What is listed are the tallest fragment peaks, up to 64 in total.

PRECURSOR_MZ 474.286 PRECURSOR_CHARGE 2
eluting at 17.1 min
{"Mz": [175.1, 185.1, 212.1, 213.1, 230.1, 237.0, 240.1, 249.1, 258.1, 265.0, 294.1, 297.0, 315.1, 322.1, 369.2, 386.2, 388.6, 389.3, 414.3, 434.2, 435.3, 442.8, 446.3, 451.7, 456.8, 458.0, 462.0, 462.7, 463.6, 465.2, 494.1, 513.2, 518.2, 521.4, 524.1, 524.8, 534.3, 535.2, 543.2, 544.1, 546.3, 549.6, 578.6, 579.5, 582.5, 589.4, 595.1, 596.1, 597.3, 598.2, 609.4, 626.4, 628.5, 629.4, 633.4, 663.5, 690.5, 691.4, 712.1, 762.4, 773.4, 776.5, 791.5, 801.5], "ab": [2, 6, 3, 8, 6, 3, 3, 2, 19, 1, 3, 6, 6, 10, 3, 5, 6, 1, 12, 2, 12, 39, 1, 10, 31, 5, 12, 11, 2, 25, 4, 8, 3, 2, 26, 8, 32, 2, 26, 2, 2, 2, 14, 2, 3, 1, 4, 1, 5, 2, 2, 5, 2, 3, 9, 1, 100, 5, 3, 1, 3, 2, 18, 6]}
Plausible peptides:
  [+57.0215]-VTGVVLFR - 80%
  other - 20%
Observed mass: 946.557 Da
Annotated peaks:
175.1	y1
322.1	y2
435.3	y3
534.3	y4
633.4	y5
690.5	y6
791.5	y7
258.1	b2
315.1	b3
414.3	b4
513.2	b5
626.4	b6
240.1	b2-H2O
230.1	a2
386.2	a4
465.2	parent-H2O^2+
535.2	y4 iso1
691.4	y6 iso1

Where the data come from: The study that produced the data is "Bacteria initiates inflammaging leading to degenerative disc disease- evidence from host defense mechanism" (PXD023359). Species: Homo sapiens. Recorded for this sample: clinical group: degenerated disc. enzyme=trypsin. Peptides were fragmented with CID and the spectra were recorded on LTQ Orbitrap Velos. Expect fragment mass errors of up to 0.5 m/z.